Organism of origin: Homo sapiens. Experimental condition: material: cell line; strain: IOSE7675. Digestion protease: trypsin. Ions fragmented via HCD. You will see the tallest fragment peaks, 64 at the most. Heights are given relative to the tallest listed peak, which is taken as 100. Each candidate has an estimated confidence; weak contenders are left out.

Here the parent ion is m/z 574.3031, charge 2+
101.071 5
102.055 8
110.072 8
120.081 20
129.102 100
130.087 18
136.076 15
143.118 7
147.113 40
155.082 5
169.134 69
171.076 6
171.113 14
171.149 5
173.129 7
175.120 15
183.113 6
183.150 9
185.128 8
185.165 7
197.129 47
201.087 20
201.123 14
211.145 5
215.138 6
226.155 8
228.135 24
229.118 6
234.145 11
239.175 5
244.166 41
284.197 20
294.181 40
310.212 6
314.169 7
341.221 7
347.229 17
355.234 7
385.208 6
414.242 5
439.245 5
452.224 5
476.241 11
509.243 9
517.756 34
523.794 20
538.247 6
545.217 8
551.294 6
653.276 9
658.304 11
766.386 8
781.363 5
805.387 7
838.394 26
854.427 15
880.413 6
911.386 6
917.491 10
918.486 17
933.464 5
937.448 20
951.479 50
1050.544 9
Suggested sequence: PVLGKDEDFK (confidence 0.99)
Modifications: none
Elemental formula: C52H82N12O17
Mass error: -0.4 ppm
Bonds covered: 8 of 9
Source protein: Bifunctional glutamate/proline--tRNA ligase (EPRS1, P07814)
Location: 633-642
Protein's organism: Homo sapiens
Neutral mass: 1146.592 Da
Assigned peaks: 147.11 -> y1; 294.18 -> y2; 538.25 -> y4; 653.28 -> y5; 781.36 -> y6; 838.39 -> y7; 951.48 -> y8; 476.24 -> y8^2; 1050.54 -> y9; 197.13 -> b2; 310.21 -> b3; 854.43 -> b8; 129.10 -> y1-18; 130.09 -> y1-17; 933.46 -> y8-18; 169.13 -> a2; 102.06 -> Imm-E; 120.08 -> Imm-F